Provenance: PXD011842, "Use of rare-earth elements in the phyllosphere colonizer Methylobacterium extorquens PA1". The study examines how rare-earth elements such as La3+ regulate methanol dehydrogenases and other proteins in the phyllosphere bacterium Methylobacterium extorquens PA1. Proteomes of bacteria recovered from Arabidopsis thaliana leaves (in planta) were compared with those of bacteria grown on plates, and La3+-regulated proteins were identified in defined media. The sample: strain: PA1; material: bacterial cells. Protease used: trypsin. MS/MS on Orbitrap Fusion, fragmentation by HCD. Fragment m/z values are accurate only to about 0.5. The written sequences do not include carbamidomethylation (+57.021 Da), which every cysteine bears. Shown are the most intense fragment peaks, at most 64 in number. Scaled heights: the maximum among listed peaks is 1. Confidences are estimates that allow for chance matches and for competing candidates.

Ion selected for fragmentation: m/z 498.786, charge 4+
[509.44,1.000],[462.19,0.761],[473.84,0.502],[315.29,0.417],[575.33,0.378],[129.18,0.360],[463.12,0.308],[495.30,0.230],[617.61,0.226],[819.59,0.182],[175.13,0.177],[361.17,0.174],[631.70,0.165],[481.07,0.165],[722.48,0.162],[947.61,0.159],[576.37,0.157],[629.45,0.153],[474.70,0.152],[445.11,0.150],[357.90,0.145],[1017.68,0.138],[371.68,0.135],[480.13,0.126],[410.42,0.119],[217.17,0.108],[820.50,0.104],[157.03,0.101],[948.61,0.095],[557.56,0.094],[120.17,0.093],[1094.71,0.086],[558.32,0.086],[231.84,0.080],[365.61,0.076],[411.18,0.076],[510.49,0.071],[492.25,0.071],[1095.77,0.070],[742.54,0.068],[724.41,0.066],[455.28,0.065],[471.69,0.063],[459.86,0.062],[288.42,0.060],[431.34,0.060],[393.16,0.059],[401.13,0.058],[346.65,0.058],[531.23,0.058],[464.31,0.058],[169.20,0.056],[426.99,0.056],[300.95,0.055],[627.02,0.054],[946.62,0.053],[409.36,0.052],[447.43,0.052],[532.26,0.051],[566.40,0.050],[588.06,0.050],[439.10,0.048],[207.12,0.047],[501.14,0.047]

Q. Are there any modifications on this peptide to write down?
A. Negative.

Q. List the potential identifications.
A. GVPPVVVHLFGAPFITWR
Conf.: 99%

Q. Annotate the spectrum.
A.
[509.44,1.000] ?,[462.19,0.761] y3,[473.84,0.502] ?,[315.29,0.417] ?,[575.33,0.378] y4,[129.18,0.360] a2,[463.12,0.308] y3 13C,[495.30,0.230] ?,[617.61,0.226] ?,[819.59,0.182] y6,[175.13,0.177] y1,[361.17,0.174] y2,[631.70,0.165] ?,[481.07,0.165] ?,[722.48,0.162] y5 or y12^2,[947.61,0.159] y8,[576.37,0.157] y4 13C,[629.45,0.153] ?,[474.70,0.152] ?,[445.11,0.150] ?,[357.90,0.145] ?,[1017.68,0.138] ?,[371.68,0.135] ?,[480.13,0.126] ?,[410.42,0.119] y6^2,[217.17,0.108] ?,[820.50,0.104] y6 13C,[157.03,0.101] b2,[948.61,0.095] y8 13C,[557.56,0.094] ?,[120.17,0.093] imm. F,[1094.71,0.086] y9,[558.32,0.086] ?,[231.84,0.080] y3^2,[365.61,0.076] ?,[411.18,0.076] ?,[510.49,0.071] ?,[492.25,0.071] ?,[1095.77,0.070] y9 13C,[742.54,0.068] ?,[724.41,0.066] ?,[455.28,0.065] ?,[471.69,0.063] ?,[459.86,0.062] ?,[288.42,0.060] y4^2,[431.34,0.060] ?,[393.16,0.059] ?,[401.13,0.058] ?,[346.65,0.058] ?,[531.23,0.058] ?,[464.31,0.058] ?,[169.20,0.056] ?,[426.99,0.056] ?,[300.95,0.055] ?,[627.02,0.054] b13-H2O^2,[946.62,0.053] ?,[409.36,0.052] ?,[447.43,0.052] ?,[532.26,0.051] ?,[566.40,0.050] ?,[588.06,0.050] ?,[439.10,0.048] ?,[207.12,0.047] ?,[501.14,0.047] ?

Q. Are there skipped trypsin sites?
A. Missed sites: 0.

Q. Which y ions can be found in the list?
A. y1, y2, y3, y4, y6, y8 and y9.